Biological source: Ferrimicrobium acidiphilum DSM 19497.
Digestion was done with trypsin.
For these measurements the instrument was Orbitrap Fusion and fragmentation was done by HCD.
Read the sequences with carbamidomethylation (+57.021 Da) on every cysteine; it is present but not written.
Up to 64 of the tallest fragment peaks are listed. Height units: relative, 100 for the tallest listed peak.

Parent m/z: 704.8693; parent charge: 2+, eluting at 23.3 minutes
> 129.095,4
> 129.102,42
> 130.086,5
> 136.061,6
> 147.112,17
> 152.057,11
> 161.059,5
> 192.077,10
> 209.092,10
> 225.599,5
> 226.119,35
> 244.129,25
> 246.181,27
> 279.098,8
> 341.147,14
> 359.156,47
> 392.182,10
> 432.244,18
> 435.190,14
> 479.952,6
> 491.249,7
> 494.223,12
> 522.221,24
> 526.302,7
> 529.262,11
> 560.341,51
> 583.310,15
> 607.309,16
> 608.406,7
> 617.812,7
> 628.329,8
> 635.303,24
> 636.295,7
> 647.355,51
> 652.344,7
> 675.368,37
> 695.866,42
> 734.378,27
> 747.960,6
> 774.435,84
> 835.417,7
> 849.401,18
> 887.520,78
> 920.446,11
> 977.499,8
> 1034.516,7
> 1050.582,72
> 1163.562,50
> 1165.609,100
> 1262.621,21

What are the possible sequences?
DKDYIVDKGEVK
How sure: 99%

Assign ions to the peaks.
- 129.10: y1-18
- 130.09: y1-17
- 147.11: y1
- 226.12: b2-18
- 244.13: b2
- 246.18: y2
- 279.10: internal DY
- 341.15: b3-18
- 359.16: b3
- 392.18: internal DYI
- 432.24: y4
- 491.25: internal DYIV
- 494.22: a4
- 522.22: b4
- 560.34: y5
- 583.31: y10^2
- 607.31: a5
- 635.30: b5
- 647.36: y11^2
- 675.37: y6
- 695.87: prec-18^2
- 734.38: b6
- 774.44: y7
- 849.40: b7
- 887.52: y8
- 977.50: b8
- 1034.52: b9
- 1050.58: y9
- 1163.56: b10
- 1165.61: y10
- 1262.62: b11